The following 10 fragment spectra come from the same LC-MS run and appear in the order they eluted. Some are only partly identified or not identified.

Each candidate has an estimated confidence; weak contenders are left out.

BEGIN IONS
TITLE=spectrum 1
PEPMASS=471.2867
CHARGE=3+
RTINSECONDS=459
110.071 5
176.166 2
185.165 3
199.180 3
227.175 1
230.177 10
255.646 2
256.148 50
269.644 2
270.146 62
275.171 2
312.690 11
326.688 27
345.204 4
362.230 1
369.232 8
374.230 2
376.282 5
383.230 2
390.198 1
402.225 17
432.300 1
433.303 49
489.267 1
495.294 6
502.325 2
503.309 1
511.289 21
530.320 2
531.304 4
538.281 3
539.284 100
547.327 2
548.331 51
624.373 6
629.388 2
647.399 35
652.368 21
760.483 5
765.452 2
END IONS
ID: [TMT6plex]-DGHLIVN[Deamidated]GK[TMT6plex] (prob. 0.99)
Marked peaks: 110.071 [Imm-H]; 270.146 [b3++]; 326.688 [b4++]; 345.204 [b1]; 374.230 [a2]; 376.282 [y1]; 383.230 [b5++]; 402.225 [b2]; 433.303 [y2]; 511.289 [a3]; 530.320 [y3-H2O]; 531.304 [y3-NH3]; 539.284 [b3]; 548.331 [y3]; 624.373 [a4]; 629.388 [y4-H2O]; 647.399 [y4]; 652.368 [b4]; 760.483 [y5]; 765.452 [b5]

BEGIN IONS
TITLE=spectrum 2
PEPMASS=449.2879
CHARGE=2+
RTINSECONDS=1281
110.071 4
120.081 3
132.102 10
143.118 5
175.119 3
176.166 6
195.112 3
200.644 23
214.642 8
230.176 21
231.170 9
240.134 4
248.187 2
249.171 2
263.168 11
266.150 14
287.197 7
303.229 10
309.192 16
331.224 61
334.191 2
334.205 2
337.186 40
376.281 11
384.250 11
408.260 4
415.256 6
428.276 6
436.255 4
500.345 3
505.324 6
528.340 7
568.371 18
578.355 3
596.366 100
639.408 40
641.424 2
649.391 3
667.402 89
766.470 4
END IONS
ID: [TMT6plex]-TPPAAVL (prob. 0.95)
Marked peaks: 132.102 [y1]; 195.112 [int PP]; 231.170 [y2]; 240.134 [int PAA]; 266.150 [int PPA]; 303.229 [a1]; 331.224 [b1]; 337.186 [int PPAA]; 428.276 [b2]; 568.371 [a4]; 578.355 [b4-H2O]; 596.366 [b4]; 639.408 [a5]; 649.391 [b5-H2O]; 667.402 [b5]; 766.470 [b6]

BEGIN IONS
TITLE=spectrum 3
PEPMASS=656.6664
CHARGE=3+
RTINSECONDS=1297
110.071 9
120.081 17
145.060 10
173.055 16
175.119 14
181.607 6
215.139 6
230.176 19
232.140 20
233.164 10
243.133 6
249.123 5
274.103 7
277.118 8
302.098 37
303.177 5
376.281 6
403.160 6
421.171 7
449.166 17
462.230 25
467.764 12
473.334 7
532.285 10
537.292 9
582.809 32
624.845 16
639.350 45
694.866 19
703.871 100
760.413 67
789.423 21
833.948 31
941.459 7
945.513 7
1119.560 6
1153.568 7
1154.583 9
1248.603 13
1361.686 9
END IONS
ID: [TMT6plex]-SGYFQETHPQELFR (prob. 0.50)
Marked peaks: 110.071 [Imm-H]; 120.081 [Imm-F]; 175.119 [y1]; 537.292 [b3]; 789.423 [y6]; 941.459 [b6]

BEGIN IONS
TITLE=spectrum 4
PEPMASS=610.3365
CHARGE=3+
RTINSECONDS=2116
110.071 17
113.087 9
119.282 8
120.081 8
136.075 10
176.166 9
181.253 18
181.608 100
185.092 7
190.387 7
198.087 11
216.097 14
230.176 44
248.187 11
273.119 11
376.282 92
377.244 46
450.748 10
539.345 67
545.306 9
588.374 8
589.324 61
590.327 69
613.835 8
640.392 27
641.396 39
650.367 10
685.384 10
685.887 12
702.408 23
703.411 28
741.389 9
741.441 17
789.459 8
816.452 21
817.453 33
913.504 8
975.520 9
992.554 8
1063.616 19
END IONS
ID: [TMT6plex]-FPDLNTGNTTYK[TMT6plex] (prob. 0.99)
Marked peaks: 120.081 [Imm-F]; 136.075 [Imm-Y]; 376.282 [y1]; 377.244 [b1]; 539.345 [y2]; 589.324 [b3]; 640.392 [y3]; 702.408 [b4]; 741.441 [y4]; 816.452 [b5]

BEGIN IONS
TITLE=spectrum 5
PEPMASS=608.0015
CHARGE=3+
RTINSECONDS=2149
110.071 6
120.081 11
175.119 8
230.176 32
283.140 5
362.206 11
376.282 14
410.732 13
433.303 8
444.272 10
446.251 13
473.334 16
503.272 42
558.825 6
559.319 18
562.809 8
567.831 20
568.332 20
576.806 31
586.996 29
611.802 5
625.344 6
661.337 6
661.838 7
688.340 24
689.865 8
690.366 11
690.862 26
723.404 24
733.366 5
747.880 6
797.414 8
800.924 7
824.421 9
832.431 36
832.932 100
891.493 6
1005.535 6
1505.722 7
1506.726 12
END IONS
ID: no peptide assigned

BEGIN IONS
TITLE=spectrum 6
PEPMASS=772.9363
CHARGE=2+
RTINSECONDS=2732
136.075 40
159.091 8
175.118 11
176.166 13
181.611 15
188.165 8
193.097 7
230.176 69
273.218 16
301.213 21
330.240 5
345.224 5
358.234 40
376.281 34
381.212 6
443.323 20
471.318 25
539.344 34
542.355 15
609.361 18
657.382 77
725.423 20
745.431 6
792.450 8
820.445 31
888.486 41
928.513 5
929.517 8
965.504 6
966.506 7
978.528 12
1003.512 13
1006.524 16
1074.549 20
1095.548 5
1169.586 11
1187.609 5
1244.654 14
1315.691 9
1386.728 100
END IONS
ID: [TMT6plex]-AGIADYWYK[TMT6plex] (prob. 0.99)
Marked peaks: 136.075 [Imm-Y]; 159.091 [Imm-W]; 273.218 [a1]; 301.213 [b1]; 330.240 [a2]; 358.234 [b2]; 376.281 [y1]; 443.323 [a3]; 471.318 [b3]; 539.344 [y2]; 542.355 [b4]; 657.382 [b5]; 725.423 [y3]; 792.450 [a6]; 820.445 [b6]; 888.486 [y4]; 978.528 [a7]; 1003.512 [y5]; 1006.524 [b7]; 1074.549 [y6]; 1169.586 [b8]; 1244.654 [y8]

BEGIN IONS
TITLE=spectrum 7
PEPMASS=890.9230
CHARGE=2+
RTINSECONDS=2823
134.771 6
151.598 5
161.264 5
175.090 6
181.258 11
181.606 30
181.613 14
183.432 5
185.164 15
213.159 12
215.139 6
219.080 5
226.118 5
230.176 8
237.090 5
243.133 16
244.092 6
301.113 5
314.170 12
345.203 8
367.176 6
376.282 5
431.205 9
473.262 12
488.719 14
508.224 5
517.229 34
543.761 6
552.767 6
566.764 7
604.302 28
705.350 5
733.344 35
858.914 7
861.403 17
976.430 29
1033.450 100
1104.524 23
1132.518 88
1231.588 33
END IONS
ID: [TMT6plex]-DQMEQDGVVLEAMS (prob. 0.99)
Marked peaks: 185.164 [int VL-CO]; 213.159 [int VL]; 215.139 [int LE-CO]; 219.080 [y2-H2O]; 237.090 [y2]; 243.133 [int LE]; 244.092 [int QD]; 301.113 [int QDG]; 314.170 [int LEA]; 345.203 [b1]; 473.262 [b2]; 604.302 [b3]; 705.350 [a4]; 733.344 [b4]; 861.403 [b5]; 976.430 [b6]; 1033.450 [b7]; 1104.524 [a8]; 1132.518 [b8]; 1231.588 [b9]

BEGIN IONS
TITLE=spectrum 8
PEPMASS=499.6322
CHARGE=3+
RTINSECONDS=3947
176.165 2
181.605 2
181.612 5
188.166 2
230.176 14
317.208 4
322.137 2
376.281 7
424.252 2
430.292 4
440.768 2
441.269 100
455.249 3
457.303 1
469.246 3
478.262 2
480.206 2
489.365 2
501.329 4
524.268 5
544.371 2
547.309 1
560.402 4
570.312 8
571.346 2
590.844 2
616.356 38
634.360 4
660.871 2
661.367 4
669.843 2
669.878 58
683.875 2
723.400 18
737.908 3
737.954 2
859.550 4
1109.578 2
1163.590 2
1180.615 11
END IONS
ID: [TMT6plex]-SLADIGEALK[TMT6plex] and a sodium ion in place of a proton (+21.982 Da), position not fixed by the fragments (prob. 0.90)
Marked peaks: 317.208 [b1]; 376.281 [y1]; 430.292 [b2]; 441.269 [y6++]; 489.365 [y2]; 501.329 [b3]; 560.402 [y3]; 590.844 [y9++]; 616.356 [b4]

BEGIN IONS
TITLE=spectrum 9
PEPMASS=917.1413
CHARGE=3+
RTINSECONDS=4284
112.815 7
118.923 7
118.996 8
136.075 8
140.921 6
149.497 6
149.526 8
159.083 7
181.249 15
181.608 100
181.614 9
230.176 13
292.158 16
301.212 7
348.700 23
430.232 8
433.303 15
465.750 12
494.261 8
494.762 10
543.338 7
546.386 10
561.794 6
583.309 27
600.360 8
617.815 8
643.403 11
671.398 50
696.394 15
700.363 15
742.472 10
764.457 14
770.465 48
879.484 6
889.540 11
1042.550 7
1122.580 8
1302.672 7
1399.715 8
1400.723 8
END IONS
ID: [TMT6plex]-ESHIYAGYTVPPYYDSMIGK[TMT6plex] (prob. 0.99)
Marked peaks: 136.075 [Imm-Y]; 292.158 [b3++]; 348.700 [b4++]; 430.232 [b5++]; 433.303 [y2]; 465.750 [b6++]; 494.261 [b7++]; 494.762 [b7++ 13C]; 546.386 [y3]; 583.309 [b3]; 696.394 [b4]; 700.363 [y10++]; 764.457 [y5]; 879.484 [y6]; 1042.550 [y7]; 1302.672 [y9]; 1399.715 [y10]; 1400.723 [y10 13C]

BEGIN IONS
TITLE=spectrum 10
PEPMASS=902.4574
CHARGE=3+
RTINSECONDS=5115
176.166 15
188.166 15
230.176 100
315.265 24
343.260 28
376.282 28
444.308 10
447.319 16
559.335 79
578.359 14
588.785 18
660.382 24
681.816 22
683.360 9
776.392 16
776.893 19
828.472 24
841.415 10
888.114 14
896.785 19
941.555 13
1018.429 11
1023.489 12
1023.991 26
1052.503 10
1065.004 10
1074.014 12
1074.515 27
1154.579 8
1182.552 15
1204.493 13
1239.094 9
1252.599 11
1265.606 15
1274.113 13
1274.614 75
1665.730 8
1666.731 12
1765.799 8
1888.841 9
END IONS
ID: [TMT6plex]-LTDTPAIVSTDADEMSTQMAK[TMT6plex], carrying a sodium ion in place of a proton (+21.982 Da) at an undetermined site (prob. 0.90)
Marked peaks: 315.265 [a1]; 343.260 [b1]; 376.282 [y1]; 444.308 [b2]; 447.319 [y2]; 559.335 [b3]; 578.359 [y3]; 588.785 [y8++]; 660.382 [b4]; 681.816 [y10++]; 828.472 [b6]; 896.785 [precursor-NH3+++]; 941.555 [b7]; 1023.489 [y17++]; 1023.991 [y17++ 13C]; 1065.004 [y18-H2O++]; 1074.014 [y18++]; 1074.515 [y18++ 13C]; 1665.730 [y13]; 1666.731 [y13 13C]

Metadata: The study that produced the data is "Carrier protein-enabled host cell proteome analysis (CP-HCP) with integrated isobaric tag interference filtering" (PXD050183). Source species: Escherichia coli. The study tests how a high-abundance recombinant protein (BSA) interferes with quantification of E. coli host cell proteins in TMT-multiplexed carrier-proteome experiments. It compares MS2 and MS3 (SPS with real-time search) acquisition methods and introduces an interference detection channel to flag co-isolation and co-fragmentation. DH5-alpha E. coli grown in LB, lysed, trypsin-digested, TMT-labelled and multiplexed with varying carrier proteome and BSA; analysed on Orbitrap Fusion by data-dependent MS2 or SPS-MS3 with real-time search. Peptides were generated by digestion with trypsin. Fragment spectra were generated by HCD and measured on Orbitrap Fusion.